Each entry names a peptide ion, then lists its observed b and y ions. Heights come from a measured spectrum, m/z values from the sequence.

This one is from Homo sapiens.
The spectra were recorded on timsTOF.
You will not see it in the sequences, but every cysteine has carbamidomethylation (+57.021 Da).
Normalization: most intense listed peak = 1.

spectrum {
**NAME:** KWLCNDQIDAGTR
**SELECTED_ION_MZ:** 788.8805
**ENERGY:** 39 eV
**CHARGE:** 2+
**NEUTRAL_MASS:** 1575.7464
#Ion m/z,Abundance,assignment
315.182,0.239,b2
333.188,0.258,y3
404.225,1.000,y4
428.266,0.310,b3
519.252,0.429,y5
588.296,0.198,b4
632.336,0.112,y6
702.339,0.153,b5
760.395,0.216,y7
817.366,0.295,b6
875.422,0.183,y8
989.465,0.172,y9
1149.495,0.228,y10
1173.536,0.134,b9
1244.573,0.187,b10
1262.579,0.265,y11
}

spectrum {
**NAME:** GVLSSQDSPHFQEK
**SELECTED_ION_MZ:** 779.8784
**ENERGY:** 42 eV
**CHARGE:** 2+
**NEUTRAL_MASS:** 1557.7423
#Ion m/z,Abundance,assignment
270.181,1.000,b3
687.331,0.300,b7
872.426,0.700,y7
987.453,0.400,y8
1115.512,0.100,y9
1202.544,0.100,y10
1289.576,0.300,y11
}

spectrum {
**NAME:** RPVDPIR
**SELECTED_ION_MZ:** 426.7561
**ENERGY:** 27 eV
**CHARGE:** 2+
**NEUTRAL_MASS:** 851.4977
#Ion m/z,Abundance,assignment
353.230,0.261,b3
385.256,0.830,y3
468.257,1.000,b4
500.283,0.140,y4
565.309,0.271,b5
599.351,0.346,y5
678.393,0.228,b6
696.404,0.328,y6
}

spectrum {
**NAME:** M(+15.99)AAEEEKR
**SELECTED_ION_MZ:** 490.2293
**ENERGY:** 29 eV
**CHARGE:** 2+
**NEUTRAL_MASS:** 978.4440
#Ion m/z,Abundance,assignment
432.257,0.272,y3
561.299,1.000,y4
690.342,0.265,y5
761.379,0.603,y6
832.416,0.772,y7
}

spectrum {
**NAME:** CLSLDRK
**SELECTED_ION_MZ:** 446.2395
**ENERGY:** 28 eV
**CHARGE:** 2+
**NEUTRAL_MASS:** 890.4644
#Ion m/z,Abundance,assignment
303.214,0.921,y2
361.154,0.584,b3
418.241,0.812,y3
531.325,1.000,y4
618.357,0.307,y5
731.441,0.604,y6
745.366,0.515,b6
}

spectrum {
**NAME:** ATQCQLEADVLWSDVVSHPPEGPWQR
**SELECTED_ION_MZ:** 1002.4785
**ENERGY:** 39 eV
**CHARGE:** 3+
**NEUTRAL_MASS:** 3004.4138
#Ion m/z,Abundance,assignment
461.181,0.427,b4
483.743,0.395,y8++
489.257,0.408,y3
589.240,0.312,b5
702.324,0.618,b6
795.887,0.567,y14++
831.367,0.299,b7
869.426,0.076,y7
888.926,0.363,y15++
902.404,0.644,b8
945.468,0.764,y16++
966.479,0.344,y8
995.003,0.630,y17++
1052.516,0.178,y18++
1088.035,1.000,y19++
1116.499,0.223,b10
1152.556,0.395,y20++
1209.098,0.561,y21++
1229.583,0.414,b11
1273.127,0.968,y22++
1353.142,0.261,y23++
1388.707,0.350,y12
1415.662,0.542,b12
}

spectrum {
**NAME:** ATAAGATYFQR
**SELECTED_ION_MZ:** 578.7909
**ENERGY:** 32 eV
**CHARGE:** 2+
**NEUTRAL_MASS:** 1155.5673
#Ion m/z,Abundance,assignment
315.166,0.280,b4
450.246,1.000,y3
613.309,0.090,y4
714.357,0.630,y5
785.394,0.580,y6
842.416,0.640,y7
913.453,0.880,y8
984.490,0.710,y9
}

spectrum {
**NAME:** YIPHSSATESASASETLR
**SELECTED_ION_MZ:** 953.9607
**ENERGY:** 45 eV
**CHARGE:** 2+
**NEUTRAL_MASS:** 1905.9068
#Ion m/z,Abundance,assignment
277.155,1.000,b2
511.266,0.567,b4
605.325,0.678,y5
676.362,0.589,y6
756.367,0.789,b7
763.394,0.589,y7
1309.623,0.700,y13
1396.655,0.567,y14
}